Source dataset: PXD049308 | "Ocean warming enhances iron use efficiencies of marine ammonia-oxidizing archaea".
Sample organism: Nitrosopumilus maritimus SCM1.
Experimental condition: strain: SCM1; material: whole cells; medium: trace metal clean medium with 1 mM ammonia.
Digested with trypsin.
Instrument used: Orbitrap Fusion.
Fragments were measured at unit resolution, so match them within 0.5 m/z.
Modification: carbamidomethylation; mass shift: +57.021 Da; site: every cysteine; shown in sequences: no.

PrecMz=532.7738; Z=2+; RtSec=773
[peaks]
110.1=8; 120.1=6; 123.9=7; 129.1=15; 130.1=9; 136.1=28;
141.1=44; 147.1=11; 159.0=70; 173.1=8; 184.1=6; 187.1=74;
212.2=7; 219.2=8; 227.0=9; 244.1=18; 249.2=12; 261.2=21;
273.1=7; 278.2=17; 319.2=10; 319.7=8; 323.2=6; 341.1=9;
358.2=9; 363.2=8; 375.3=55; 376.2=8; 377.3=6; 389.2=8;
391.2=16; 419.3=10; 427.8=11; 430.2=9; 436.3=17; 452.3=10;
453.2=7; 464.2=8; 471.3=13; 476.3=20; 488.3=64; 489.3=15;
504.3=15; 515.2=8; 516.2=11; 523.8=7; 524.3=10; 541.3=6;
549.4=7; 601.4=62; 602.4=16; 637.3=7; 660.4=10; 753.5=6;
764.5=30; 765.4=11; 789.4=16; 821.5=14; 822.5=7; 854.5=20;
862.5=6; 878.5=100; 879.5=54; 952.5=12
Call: GEGGYLLNNK (0.99)
Modified residues: none | Share of listed intensity explained: 66% | Cleavages seen: 9 of 9 | Protein: succinate dehydrogenase (Nmar_0258, A9A326) | Taxon: Nitrosopumilus maritimus | Observed mass: 1063.533 Da | Residues whose order the peaks leave open: none
Peak identities: 129.1 [y1-18], 136.1 [imm. Y], 147.1 [y1], 159.0 [a2], 187.1 [b2], 244.1 [b3], 261.2 [y2], 273.1 [a4], 358.2 [y3-17], 375.3 [y3], 376.2 [y3+i], 436.3 [a5], 464.2 [b5], 471.3 [y4-17], 488.3 [y4], 489.3 [y4+i], 504.3 [y9(2+)], 523.8 [prec-18(2+)], 549.4 [a6], 601.4 [y5], 602.4 [y5+i], 764.5 [y6], 765.4 [y6+i], 821.5 [y7], 822.5 [y7+i], 878.5 [y8], 879.5 [y8+i]